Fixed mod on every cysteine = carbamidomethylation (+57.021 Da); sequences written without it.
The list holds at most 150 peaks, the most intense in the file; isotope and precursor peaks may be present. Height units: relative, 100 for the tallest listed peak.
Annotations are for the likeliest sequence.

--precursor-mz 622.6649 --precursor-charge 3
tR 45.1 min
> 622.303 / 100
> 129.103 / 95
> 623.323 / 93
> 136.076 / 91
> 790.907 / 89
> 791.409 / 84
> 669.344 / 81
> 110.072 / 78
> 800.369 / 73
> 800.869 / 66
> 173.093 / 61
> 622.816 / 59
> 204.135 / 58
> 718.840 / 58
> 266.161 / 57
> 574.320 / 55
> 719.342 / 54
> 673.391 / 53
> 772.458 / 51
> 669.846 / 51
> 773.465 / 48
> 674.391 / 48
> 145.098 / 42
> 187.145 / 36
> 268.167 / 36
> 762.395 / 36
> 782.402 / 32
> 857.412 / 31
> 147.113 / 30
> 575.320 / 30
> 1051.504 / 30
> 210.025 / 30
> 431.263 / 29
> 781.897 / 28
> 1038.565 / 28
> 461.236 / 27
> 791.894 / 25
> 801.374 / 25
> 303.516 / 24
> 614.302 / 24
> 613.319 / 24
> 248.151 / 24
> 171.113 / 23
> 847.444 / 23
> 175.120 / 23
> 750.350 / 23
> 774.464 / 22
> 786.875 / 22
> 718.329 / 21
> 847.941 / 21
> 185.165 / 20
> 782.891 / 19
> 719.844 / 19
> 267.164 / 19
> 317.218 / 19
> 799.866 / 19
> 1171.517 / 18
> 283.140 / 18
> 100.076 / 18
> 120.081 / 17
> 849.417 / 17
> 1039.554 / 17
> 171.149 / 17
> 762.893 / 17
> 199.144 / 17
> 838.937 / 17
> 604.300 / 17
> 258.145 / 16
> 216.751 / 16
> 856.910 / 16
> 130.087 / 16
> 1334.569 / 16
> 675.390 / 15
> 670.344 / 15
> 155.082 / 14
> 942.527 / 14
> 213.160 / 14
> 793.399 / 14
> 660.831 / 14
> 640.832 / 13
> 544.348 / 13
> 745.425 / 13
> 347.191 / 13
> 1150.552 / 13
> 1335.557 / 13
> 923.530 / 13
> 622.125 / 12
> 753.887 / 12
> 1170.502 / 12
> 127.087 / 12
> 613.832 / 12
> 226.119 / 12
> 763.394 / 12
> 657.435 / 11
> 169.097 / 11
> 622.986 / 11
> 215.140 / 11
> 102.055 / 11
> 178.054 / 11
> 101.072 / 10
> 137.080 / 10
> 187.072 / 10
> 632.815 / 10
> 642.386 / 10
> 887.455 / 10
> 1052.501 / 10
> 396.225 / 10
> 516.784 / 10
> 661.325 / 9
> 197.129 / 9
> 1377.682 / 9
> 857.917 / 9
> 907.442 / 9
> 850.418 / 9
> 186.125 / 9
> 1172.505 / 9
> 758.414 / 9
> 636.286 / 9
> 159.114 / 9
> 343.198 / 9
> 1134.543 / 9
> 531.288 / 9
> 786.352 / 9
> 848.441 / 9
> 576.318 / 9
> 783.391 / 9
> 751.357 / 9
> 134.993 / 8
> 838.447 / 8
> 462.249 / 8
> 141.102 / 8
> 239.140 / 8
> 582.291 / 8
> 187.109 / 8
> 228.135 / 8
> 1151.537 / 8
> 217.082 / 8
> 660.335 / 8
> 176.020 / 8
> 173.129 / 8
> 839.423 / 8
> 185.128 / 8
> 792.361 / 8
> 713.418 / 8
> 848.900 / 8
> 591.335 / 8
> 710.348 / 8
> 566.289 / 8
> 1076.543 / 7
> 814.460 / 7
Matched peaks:
m/z 147.113: y1
m/z 204.135: y2
m/z 317.218: y3
m/z 159.114: y3++
m/z 431.263: y4
m/z 544.348: y5
m/z 657.435: y6
m/z 923.530: y8
m/z 1038.565: y9
m/z 640.832: y11++
m/z 669.344: y12++
m/z 762.395: y14++
m/z 790.907: y15++
m/z 847.444: y16++
m/z 173.093: b2
m/z 343.198: b4
m/z 129.103: y1-H2O
m/z 130.087: y1-NH3
m/z 186.125: y2-H2O
m/z 187.109: y2-NH3
m/z 660.335: y12-H2O++
m/z 660.831: y12-NH3++
m/z 753.887: y14-NH3++
m/z 781.897: y15-H2O++
m/z 782.402: y15-NH3++
m/z 838.447: y16-H2O++
m/z 838.937: y16-NH3++
m/z 155.082: b2-H2O
m/z 268.167: b3-H2O
m/z 145.098: a2
m/z 258.145: int(IGS)
m/z 101.072: Q immonium
m/z 102.055: E immonium
m/z 110.072: H immonium
m/z 669.846: y12++ isotope
m/z 670.344: y12++ 2nd isotope
m/z 762.893: y14++ isotope
m/z 763.394: y14++ 2nd isotope
m/z 791.409: y15++ isotope
m/z 847.941: y16++ isotope
m/z 848.441: y16++ 2nd isotope
Likeliest peptide: ATIGSVGNQDHELINIGK (prob. 99%)
Chemical formula: C79H132N24O28
Monoisotopic mass: 1864.9643 Da
Explained intensity: 34%
Backbone bonds with an ion: 13 of 17
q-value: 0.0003
Measured neutral mass: 1864.973 Da
Stretches of unproven order: A1-T2, S5-V6, N8-Q9, H11-E12

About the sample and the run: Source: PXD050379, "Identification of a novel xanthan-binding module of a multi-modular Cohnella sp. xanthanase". Biological source: Cohnella sp. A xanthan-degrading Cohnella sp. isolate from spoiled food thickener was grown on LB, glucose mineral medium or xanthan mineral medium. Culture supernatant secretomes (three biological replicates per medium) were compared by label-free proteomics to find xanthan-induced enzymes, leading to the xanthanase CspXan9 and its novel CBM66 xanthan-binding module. Sample details: strain: 56 VKM B-36720; genome: JAZDQE000000000; material: culture supernatant (secretome); extract: in-gel tryptic digest. Proteins were subjected to digestion with trypsin. Acquired on Q Exactive HF with HCD.